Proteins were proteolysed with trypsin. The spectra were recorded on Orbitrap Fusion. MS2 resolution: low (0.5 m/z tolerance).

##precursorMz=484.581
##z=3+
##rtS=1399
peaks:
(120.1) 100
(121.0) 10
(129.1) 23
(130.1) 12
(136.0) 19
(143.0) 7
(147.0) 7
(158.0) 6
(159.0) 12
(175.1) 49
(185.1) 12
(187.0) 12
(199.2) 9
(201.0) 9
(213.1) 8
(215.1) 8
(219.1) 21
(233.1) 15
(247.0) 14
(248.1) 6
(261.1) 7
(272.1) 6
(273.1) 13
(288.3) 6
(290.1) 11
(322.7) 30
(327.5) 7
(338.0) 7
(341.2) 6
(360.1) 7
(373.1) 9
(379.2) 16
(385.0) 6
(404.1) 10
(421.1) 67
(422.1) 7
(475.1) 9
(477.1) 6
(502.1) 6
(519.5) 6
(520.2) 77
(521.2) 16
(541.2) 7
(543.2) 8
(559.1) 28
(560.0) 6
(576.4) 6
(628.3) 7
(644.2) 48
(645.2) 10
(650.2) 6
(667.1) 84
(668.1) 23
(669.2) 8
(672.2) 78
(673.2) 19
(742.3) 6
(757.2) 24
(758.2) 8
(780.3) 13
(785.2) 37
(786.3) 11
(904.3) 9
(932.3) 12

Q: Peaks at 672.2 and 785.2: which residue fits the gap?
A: The gap comes to 113.0. The residue that fits is leucine or isoleucine (L/I), residue mass 113.1.

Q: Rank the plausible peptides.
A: TDREGILFVMDR
Certainty: 0.99

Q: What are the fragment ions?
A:
120.1 immonium F
158.0 y1-NH3
175.1 y1
187.0 b3²⁺
272.1 y2-H2O
273.1 y2-NH3
290.1 y2
373.1 b3
404.1 y3-NH3
421.1 y3
422.1 y3 iso1
520.2 y4
521.2 y4 iso1
541.2 b5-H2O
559.1 b5
560.0 b5 iso1
650.2 y5-NH3
667.1 y5
668.1 y5 iso1
672.2 b6
673.2 b6 iso1
780.3 y6
785.2 b7
786.3 b7 iso1
932.3 b8

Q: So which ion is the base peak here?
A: m/z 120.1 represents immonium F, namely the immonium ion of phenylalanine.